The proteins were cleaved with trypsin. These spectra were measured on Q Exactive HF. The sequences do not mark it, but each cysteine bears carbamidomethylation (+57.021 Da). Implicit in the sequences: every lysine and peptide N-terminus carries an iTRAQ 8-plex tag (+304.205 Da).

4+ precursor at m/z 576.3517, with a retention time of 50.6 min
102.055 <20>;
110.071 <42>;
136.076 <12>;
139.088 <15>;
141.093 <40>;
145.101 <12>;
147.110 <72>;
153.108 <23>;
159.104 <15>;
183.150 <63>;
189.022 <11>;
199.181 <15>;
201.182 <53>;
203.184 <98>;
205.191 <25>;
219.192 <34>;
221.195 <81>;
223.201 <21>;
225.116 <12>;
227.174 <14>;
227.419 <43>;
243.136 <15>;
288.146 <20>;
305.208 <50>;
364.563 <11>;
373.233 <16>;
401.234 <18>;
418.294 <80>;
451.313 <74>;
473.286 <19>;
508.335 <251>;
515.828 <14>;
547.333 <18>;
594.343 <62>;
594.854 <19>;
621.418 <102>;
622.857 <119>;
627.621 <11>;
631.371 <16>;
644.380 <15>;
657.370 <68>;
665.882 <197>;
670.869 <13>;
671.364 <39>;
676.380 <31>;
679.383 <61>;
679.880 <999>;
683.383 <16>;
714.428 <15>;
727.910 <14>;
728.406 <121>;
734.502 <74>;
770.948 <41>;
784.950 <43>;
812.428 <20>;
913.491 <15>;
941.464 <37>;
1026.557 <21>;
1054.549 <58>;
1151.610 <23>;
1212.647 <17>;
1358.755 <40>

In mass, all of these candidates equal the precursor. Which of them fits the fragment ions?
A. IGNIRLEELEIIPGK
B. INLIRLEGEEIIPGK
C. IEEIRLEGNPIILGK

C fits best.

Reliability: near certain
Peak annotations: {"y1": 451.313, "y2": 508.335, "y3": 621.418, "y4": 734.502, "b1": 418.294, "b2": 547.333, "b3": 676.380, "b5(2+)": 473.286, "b7(2+)": 594.343, "b8(2+)": 622.857, "b9": 1358.755, "b9(2+)": 679.880, "b10(2+)": 728.406, "b11(2+)": 784.950, "b9-18(2+)": 670.869, "b9-17(2+)": 671.364, "internal-II-28": 199.181, "internal-II": 227.174, "imm E": 102.055, "cleaved tag": 305.208}